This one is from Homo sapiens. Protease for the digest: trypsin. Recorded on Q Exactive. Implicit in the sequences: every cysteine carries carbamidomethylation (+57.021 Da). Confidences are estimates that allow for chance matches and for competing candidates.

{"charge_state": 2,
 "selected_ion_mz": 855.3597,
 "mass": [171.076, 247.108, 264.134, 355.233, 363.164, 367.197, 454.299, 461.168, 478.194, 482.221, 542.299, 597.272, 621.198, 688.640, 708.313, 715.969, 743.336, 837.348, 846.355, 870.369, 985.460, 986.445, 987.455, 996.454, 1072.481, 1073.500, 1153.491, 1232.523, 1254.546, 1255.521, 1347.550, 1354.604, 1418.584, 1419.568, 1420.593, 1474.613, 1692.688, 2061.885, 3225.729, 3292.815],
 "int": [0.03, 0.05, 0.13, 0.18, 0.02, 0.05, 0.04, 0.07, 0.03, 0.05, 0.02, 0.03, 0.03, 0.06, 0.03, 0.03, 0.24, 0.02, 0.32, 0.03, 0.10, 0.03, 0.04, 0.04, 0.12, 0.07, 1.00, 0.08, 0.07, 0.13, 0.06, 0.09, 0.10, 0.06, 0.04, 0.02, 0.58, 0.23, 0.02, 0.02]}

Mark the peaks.
367.197 → y3 +GYK
482.221 → y4 +D
743.336 → y6 +FN
985.460 → y8 +EI
1072.481 → y9 +S
1232.523 → y10 +C
1347.550 → y11 +D
1418.584 → y12 +A
363.164 → b3 +QYA
478.194 → b4 +D
461.168 → b4-NH3
621.198 → b5-NH3
264.134 → a2
846.355 → parent-H2O++

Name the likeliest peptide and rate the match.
{"QYADCSEIFNDGYK": "confident, 99%"}

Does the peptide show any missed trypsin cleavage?
No, none.

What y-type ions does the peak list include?
y3, y4, y6, y8, y9, y10, y11 and y12.

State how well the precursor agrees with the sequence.
Taking 855.3592 as the calculated m/z, the error equals +0.6 ppm.